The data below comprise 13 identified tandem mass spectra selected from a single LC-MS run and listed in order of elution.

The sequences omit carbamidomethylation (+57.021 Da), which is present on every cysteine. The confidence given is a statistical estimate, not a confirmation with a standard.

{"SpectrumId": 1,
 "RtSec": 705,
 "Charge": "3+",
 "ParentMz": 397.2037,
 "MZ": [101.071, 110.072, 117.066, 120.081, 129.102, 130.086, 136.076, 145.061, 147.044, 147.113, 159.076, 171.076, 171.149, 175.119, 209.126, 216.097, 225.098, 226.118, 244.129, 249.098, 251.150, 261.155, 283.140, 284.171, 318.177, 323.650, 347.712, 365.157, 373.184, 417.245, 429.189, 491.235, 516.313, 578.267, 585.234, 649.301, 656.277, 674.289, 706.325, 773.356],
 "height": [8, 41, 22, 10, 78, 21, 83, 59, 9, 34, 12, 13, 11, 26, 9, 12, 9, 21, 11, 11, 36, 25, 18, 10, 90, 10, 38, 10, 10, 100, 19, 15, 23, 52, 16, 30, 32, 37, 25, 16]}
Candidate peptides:
- YQHSSAVVGNK | high, 99%
Elemental formula: C51H80N16O17 | Theoretical neutral mass: 1188.5887 Da | Error: +0.4 ppm
Labelled peaks: 101.071 -> Imm-Q, 110.072 -> Imm-H, 129.102 -> y1-H2O+, 130.086 -> y1-NH3+, 136.076 -> Imm-Y, 147.113 -> y1+, 159.076 -> internal SA, 209.126 -> y4++, 225.098 -> internal HS, 244.129 -> y2-NH3+, 261.155 -> y2+, 318.177 -> y3+, 417.245 -> y4+, 429.189 -> b3+, 516.313 -> y5+, 656.277 -> b6-H2O+, 674.289 -> b6+, 773.356 -> b7+

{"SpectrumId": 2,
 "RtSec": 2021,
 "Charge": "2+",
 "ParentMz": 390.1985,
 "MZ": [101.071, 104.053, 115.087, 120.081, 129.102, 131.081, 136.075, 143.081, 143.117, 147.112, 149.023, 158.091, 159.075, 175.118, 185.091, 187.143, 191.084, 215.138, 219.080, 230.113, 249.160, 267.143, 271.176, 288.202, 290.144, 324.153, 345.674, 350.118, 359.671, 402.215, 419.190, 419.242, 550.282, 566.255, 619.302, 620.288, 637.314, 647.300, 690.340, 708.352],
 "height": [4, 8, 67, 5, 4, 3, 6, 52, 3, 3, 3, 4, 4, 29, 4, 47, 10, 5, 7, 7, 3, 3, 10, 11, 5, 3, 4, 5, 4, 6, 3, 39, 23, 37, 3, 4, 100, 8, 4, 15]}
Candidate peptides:
- AASMMLR | high, 99%
Elemental formula: C31H58N10O9S2 | Theoretical neutral mass: 778.3830 Da | Error: -0.7 ppm | Protein's organism: Marchantia polymorpha
Labelled peaks: 104.053 -> Imm-M, 115.087 -> a2+, 131.081 -> internal AS-CO, 143.081 -> b2+, 158.091 -> y1-NH3+, 159.075 -> internal AS, 175.118 -> y1+, 191.084 -> internal SM-CO, 219.080 -> internal SM, 230.113 -> b3+, 271.176 -> y2-NH3+, 288.202 -> y2+, 345.674 -> y6-H2O++, 350.118 -> internal SMM, 402.215 -> y3-NH3+, 419.242 -> y3+, 550.282 -> y4+, 619.302 -> y5-H2O+, 620.288 -> y5-NH3+, 637.314 -> y5+, 690.340 -> y6-H2O+, 708.352 -> y6+

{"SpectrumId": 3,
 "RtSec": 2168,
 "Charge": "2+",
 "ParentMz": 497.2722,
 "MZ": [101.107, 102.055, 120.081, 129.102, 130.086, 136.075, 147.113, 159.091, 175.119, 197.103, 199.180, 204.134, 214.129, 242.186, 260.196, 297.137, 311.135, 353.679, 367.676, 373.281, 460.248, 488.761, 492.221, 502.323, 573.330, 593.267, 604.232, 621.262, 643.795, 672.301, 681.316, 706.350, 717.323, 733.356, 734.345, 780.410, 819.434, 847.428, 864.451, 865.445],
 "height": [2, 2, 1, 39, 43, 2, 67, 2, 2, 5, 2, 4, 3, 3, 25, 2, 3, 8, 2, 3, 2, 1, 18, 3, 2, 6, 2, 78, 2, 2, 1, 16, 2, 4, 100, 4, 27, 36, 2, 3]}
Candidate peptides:
- GRYDEIIK | high, 99%
Elemental formula: C44H72N12O14 | Theoretical neutral mass: 992.5291 Da | Error: +0.8 ppm | Protein's organism: Marchantia polymorpha
Labelled peaks: 101.107 -> Imm-K, 102.055 -> Imm-E, 129.102 -> y1-H2O+, 130.086 -> y1-NH3+, 136.075 -> Imm-Y, 147.113 -> y1+, 197.103 -> b2-NH3+, 214.129 -> b2+, 242.186 -> y2-H2O+, 260.196 -> y2+, 311.135 -> b5++, 367.676 -> b6++, 373.281 -> y3+, 460.248 -> y7-NH3++, 488.761 -> parent-NH3++, 492.221 -> b4+, 502.323 -> y4+, 593.267 -> a5+, 604.232 -> b5-NH3+, 621.262 -> b5+, 706.350 -> a6+, 717.323 -> b6-NH3+, 734.345 -> b6+, 780.410 -> y6+, 819.434 -> a7+, 847.428 -> b7+

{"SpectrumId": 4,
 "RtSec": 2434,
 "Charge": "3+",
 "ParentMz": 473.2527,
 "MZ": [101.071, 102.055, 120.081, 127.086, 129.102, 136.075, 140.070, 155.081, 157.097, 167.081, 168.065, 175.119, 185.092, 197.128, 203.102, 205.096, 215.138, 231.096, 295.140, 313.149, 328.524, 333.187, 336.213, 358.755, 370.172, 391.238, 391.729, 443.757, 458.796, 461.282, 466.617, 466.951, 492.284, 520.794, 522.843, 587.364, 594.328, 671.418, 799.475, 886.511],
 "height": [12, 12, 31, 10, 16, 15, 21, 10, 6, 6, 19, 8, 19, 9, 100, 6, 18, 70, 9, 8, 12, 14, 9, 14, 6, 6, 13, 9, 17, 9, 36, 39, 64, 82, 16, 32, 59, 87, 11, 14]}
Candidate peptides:
- TEFGPSQPLKGTR | high, 99%
Elemental formula: C62H100N18O20 | Theoretical neutral mass: 1416.7361 Da | Error: +0.1 ppm | Protein's organism: Marchantia polymorpha
Labelled peaks: 101.071 -> Imm-Q, 102.055 -> Imm-E, 120.081 -> Imm-F, 127.086 -> internal GP-CO, 155.081 -> internal GP, 157.097 -> internal PS-CO, 167.081 -> internal PS-H2O, 175.119 -> y1+, 185.092 -> internal PS, 203.102 -> a2+, 205.096 -> internal FG, 231.096 -> b2+, 295.140 -> internal PSQ-H2O, 313.149 -> internal PSQ, 333.187 -> y3+, 336.213 -> y6++, 370.172 -> internal GPSQ, 391.238 -> y7-H2O++, 391.729 -> y7-NH3++, 443.757 -> y8++, 461.282 -> y4+, 492.284 -> y9++, 520.794 -> y10++, 594.328 -> y11++, 671.418 -> y6+, 799.475 -> y7+, 886.511 -> y8+

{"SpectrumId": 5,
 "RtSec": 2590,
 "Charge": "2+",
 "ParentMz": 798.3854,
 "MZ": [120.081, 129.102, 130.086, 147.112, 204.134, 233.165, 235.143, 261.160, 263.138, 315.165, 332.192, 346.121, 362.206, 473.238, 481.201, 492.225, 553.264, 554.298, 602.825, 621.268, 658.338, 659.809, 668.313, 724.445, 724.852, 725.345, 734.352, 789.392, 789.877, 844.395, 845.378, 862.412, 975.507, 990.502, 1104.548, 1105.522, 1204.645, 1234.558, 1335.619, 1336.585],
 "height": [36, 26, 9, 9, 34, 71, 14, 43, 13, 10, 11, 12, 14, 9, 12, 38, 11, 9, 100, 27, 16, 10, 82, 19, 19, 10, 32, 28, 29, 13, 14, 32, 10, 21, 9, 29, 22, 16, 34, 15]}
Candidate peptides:
- FLTEDKQLECQGK | fairly high, 90%
Elemental formula: C68H110N18O24S | Theoretical neutral mass: 1594.7661 Da | Error: -6.2 ppm | Protein's organism: Marchantia polymorpha
Labelled peaks: 120.081 -> Imm-F, 129.102 -> y1-H2O+, 130.086 -> y1-NH3+, 147.112 -> y1+, 204.134 -> y2+, 233.165 -> a2+, 261.160 -> b2+, 315.165 -> y3-NH3+, 332.192 -> y3+, 346.121 -> internal TED, 362.206 -> b3+, 473.238 -> b4-H2O+, 492.225 -> y4+, 553.264 -> y9++, 621.268 -> y5+, 659.809 -> y11-NH3++, 668.313 -> y11++, 724.852 -> y12++, 725.345 -> b12++, 734.352 -> y6+, 789.392 -> parent-H2O++, 789.877 -> parent-NH3++, 844.395 -> y7-H2O+, 845.378 -> y7-NH3+, 862.412 -> y7+, 975.507 -> b8+, 990.502 -> y8+, 1104.548 -> b9+, 1105.522 -> y9+, 1234.558 -> y10+, 1335.619 -> y11+

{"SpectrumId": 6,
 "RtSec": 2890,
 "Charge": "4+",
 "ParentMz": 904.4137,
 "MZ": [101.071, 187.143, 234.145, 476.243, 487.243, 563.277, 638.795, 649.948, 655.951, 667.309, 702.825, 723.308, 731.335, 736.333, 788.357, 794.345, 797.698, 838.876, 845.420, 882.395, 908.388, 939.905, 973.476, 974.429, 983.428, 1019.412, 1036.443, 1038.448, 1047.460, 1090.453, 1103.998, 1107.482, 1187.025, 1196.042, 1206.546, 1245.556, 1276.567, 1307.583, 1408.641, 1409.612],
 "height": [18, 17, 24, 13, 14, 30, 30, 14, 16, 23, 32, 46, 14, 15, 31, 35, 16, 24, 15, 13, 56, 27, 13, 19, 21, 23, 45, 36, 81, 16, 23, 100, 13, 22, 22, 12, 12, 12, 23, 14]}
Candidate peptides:
- TIQHEHVQTSDGAGNTSDSQITTVAQNACSNQSK | high, 99%
Elemental formula: C143H232N48O60S | Theoretical neutral mass: 3613.6299 Da | Error: -1.2 ppm
Labelled peaks: 101.071 -> Imm-Q, 187.143 -> a2+, 234.145 -> y2+, 476.243 -> y4+, 487.243 -> b8++, 563.277 -> y5+, 638.795 -> b11++, 655.951 -> b19+++, 667.309 -> b12++, 702.825 -> b13++, 723.308 -> y6+, 731.335 -> b14++, 736.333 -> b21+++, 788.357 -> b15++, 794.345 -> y7+, 838.876 -> b16++, 845.420 -> b7+, 882.395 -> b17++, 908.388 -> y8+, 939.905 -> b18++, 973.476 -> b8+, 974.429 -> b19-H2O++, 983.428 -> b19++, 1019.412 -> y9-NH3+, 1036.443 -> y9+, 1038.448 -> b20-H2O++, 1047.460 -> b20++, 1090.453 -> y10-NH3+, 1103.998 -> b21++, 1107.482 -> y10+, 1196.042 -> b23-H2O++, 1206.546 -> y11+, 1245.556 -> b24-H2O++, 1276.567 -> b11+, 1307.583 -> y12+, 1408.641 -> y13+

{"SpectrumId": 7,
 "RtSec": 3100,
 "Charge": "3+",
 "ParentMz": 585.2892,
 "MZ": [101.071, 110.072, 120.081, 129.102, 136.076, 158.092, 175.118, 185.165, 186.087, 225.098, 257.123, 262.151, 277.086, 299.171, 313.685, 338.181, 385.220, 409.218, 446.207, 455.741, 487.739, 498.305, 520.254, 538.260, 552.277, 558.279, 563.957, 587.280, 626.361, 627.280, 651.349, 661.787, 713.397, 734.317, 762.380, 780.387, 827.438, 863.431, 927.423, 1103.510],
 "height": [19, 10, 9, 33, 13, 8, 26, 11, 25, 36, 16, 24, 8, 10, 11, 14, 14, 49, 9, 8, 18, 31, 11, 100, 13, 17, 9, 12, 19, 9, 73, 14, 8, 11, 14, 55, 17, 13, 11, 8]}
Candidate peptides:
- KANALQSNM[+15.9949]ELEFSR | high, 99%
Elemental formula: C73H120N22O26S | Theoretical neutral mass: 1752.8465 Da | Error: -0.4 ppm | Protein's organism: Marchantia polymorpha
Labelled peaks: 101.071 -> Imm-Q, 120.081 -> Imm-F, 158.092 -> y1-NH3+, 175.118 -> y1+, 186.087 -> internal AN, 257.123 -> internal ANA, 262.151 -> y2+, 277.086 -> internal M[+15.9949]E, 299.171 -> internal NAL, 313.685 -> b6++, 385.220 -> b4+, 409.218 -> y3+, 487.739 -> b9++, 498.305 -> b5+, 520.254 -> y4-H2O+, 538.260 -> y4+, 563.957 -> parent-CH4SO+++, 626.361 -> b6+, 651.349 -> y5+, 713.397 -> b7+, 762.380 -> y6-H2O+, 780.387 -> y6+, 827.438 -> b8+, 927.423 -> y7+, 1103.510 -> b10+

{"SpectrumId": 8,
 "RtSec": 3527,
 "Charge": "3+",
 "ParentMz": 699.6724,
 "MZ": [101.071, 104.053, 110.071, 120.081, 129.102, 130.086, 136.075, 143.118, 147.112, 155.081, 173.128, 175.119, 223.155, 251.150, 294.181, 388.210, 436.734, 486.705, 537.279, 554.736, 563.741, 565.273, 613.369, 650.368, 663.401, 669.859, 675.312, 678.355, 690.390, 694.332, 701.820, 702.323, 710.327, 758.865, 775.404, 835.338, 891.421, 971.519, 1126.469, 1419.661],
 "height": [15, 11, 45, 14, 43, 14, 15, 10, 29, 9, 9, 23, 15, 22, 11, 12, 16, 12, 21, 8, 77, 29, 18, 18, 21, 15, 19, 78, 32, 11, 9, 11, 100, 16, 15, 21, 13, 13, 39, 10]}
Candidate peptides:
- ADLQHLPPVPGHCGPENMK | high, 99%
Elemental formula: C90H141N27O27S2 | Theoretical neutral mass: 2095.9932 Da | Error: +1.1 ppm | Protein's organism: Marchantia polymorpha
Labelled peaks: 101.071 -> Imm-Q, 104.053 -> Imm-M, 110.071 -> Imm-H, 129.102 -> y1-H2O+, 130.086 -> y1-NH3+, 147.112 -> y1+, 155.081 -> internal PG, 223.155 -> internal HL-CO, 251.150 -> internal HL, 294.181 -> internal PPV, 388.210 -> b7++, 436.734 -> b8++, 486.705 -> y8++, 537.279 -> a5+, 554.736 -> y10-H2O++, 563.741 -> y10++, 565.273 -> b5+, 675.312 -> y6+, 678.355 -> b6+, 701.820 -> y13-NH3++, 702.323 -> y13-NH3++ iso1, 710.327 -> y13++, 775.404 -> b7+, 835.338 -> y7+, 971.519 -> b9+, 1126.469 -> y10+, 1419.661 -> y13+

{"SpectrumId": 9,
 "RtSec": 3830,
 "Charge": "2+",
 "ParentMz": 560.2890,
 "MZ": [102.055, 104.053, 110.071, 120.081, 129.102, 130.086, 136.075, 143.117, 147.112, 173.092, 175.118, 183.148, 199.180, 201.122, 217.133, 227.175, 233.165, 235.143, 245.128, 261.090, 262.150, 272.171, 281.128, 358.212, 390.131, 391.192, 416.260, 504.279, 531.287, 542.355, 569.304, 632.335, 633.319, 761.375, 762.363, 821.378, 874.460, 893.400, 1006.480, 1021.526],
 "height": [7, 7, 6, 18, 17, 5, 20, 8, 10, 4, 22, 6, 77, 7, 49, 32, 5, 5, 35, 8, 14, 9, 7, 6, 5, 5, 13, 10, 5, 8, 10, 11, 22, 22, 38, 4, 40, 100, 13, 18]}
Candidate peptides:
- IIMEELESR | high, 99%
Elemental formula: C47H82N12O17S | Theoretical neutral mass: 1118.5642 Da | Error: -0.6 ppm | Protein's organism: Marchantia polymorpha
Labelled peaks: 102.055 -> Imm-E, 104.053 -> Imm-M, 175.118 -> y1+, 199.180 -> a2+, 227.175 -> b2+, 261.090 -> internal ME, 262.150 -> y2+, 358.212 -> b3+, 390.131 -> internal MEE, 391.192 -> y3+, 504.279 -> y4+, 633.319 -> y5+, 762.363 -> y6+, 893.400 -> y7+, 1006.480 -> y8+

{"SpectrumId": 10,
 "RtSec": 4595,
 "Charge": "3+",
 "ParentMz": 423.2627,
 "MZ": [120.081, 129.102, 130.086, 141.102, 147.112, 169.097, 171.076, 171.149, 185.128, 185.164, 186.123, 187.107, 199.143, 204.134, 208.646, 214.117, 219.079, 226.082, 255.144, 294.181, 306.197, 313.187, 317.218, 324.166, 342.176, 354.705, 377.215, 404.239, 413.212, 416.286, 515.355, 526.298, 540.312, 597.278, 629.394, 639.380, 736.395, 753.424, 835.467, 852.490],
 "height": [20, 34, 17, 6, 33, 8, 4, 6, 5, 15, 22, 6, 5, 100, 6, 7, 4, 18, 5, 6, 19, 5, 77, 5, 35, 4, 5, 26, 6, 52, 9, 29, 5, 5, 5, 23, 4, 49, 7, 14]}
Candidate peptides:
- NVGQLILNVLGK | fairly high, 90%
Elemental formula: C57H102N16O16 | Theoretical neutral mass: 1266.7660 Da | Error: +0.2 ppm
Labelled peaks: 129.102 -> y1-H2O+, 130.086 -> y1-NH3+, 147.112 -> y1+, 186.123 -> a2+, 187.107 -> y2-NH3+, 204.134 -> y2+, 208.646 -> y4++, 214.117 -> b2+, 317.218 -> y3+, 416.286 -> y4+, 835.467 -> b8-NH3+, 852.490 -> b8+

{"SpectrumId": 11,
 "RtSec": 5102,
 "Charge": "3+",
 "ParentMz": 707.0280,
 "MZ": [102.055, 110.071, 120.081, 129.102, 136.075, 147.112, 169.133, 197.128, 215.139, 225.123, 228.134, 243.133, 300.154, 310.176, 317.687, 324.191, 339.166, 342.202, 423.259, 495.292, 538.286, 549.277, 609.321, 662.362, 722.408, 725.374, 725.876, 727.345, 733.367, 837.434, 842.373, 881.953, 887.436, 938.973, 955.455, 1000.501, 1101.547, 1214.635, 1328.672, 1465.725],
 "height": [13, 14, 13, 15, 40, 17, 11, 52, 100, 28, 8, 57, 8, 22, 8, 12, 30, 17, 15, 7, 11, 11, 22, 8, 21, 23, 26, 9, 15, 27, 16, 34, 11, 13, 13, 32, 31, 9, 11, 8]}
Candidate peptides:
- ELNPTVHNITYDIADLYK | high, 99%
Elemental formula: C96H147N23O31 | Theoretical neutral mass: 2118.0633 Da | Error: -0.5 ppm | Protein's organism: Marchantia polymorpha
Labelled peaks: 102.055 -> a1+, 110.071 -> Imm-H, 129.102 -> y1-H2O+, 136.075 -> Imm-Y, 147.112 -> y1+, 215.139 -> a2+, 225.123 -> b2-H2O+, 228.134 -> internal LN, 243.133 -> b2+, 300.154 -> internal DIA, 310.176 -> y2+, 339.166 -> b3-H2O+, 423.259 -> y3+, 538.286 -> y4+, 549.277 -> internal PTVHN, 609.321 -> y5+, 662.362 -> internal PTVHNI, 722.408 -> y6+, 733.367 -> y12++, 837.434 -> y7+, 881.953 -> y15++, 887.436 -> b8-H2O+, 938.973 -> y16++, 1000.501 -> y8+, 1101.547 -> y9+, 1214.635 -> y10+, 1328.672 -> y11+, 1465.725 -> y12+

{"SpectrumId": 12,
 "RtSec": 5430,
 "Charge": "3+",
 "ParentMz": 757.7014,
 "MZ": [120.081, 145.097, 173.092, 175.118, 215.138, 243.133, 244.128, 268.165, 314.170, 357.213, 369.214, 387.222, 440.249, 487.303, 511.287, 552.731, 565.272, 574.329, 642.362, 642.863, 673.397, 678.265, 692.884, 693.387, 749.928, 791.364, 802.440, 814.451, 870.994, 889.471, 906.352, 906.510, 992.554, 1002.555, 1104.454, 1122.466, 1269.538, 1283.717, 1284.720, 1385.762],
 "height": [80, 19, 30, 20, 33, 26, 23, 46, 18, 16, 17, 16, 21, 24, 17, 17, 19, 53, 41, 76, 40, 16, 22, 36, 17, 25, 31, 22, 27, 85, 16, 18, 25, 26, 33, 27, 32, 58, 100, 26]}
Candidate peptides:
- REDGGYLDESFLSEVSAQLR | fairly high, 90%
Elemental formula: C97H151N27O36 | Theoretical neutral mass: 2270.0815 Da | Error: +0.4 ppm
Labelled peaks: 120.081 -> Imm-F, 175.118 -> y1+, 552.731 -> b10-H2O++, 574.329 -> y5+, 673.397 -> y6+, 791.364 -> b7+, 802.440 -> y7+, 889.471 -> y8+, 1002.555 -> y9+, 1104.454 -> b10-H2O+, 1122.466 -> b10+, 1269.538 -> b11+

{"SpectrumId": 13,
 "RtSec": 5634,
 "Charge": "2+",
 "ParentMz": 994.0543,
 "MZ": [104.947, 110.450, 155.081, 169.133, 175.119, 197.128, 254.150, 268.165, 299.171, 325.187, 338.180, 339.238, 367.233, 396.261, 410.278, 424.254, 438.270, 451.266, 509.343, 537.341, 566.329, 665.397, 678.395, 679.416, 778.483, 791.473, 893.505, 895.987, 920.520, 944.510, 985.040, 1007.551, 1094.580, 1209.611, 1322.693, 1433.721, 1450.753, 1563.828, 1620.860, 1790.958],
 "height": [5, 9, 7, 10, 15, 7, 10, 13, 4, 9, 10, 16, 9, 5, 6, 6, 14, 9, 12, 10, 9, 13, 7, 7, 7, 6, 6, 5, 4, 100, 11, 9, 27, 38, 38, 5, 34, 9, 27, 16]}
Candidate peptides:
- VPGLGLQLDSSELNLLYR | fairly high, 90%
Elemental formula: C89H147N23O28 | Theoretical neutral mass: 1986.0786 Da | Error: +7.8 ppm
Labelled peaks: 155.081 -> internal PG, 169.133 -> a2+, 175.119 -> y1+, 197.128 -> b2+, 254.150 -> b3+, 268.165 -> internal PGL, 299.171 -> internal GLQ, 325.187 -> internal PGLG, 338.180 -> y2+, 339.238 -> a4+, 367.233 -> b4+, 396.261 -> a5+, 424.254 -> b5+, 438.270 -> internal PGLGL, 451.266 -> y3+, 509.343 -> a6+, 537.341 -> b6+, 566.329 -> internal PGLGLQ, 665.397 -> b7+, 678.395 -> y5+, 778.483 -> b8+, 791.473 -> y6+, 893.505 -> b9+, 895.987 -> y16++, 920.520 -> y7+, 944.510 -> y17++, 985.040 -> parent-H2O++, 1007.551 -> y8+, 1094.580 -> y9+, 1209.611 -> y10+, 1322.693 -> y11+, 1433.721 -> y12-NH3+, 1450.753 -> y12+, 1563.828 -> y13+, 1620.860 -> y14+, 1790.958 -> y16+

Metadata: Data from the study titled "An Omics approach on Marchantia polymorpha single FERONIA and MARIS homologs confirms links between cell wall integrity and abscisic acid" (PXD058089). Material from Marchantia polymorpha was analysed. Sample details: run type: fraction series; material: thallus with rhizoids; pooled conditions: Tak-1, Tak-2, Mpfer-1, Mpmri-1; extract: strong cation exchange fractionation; fraction: SCX fraction 8. The sample was digested using trypsin. Note that the data were acquired on Q Exactive Plus with HCD fragmentation.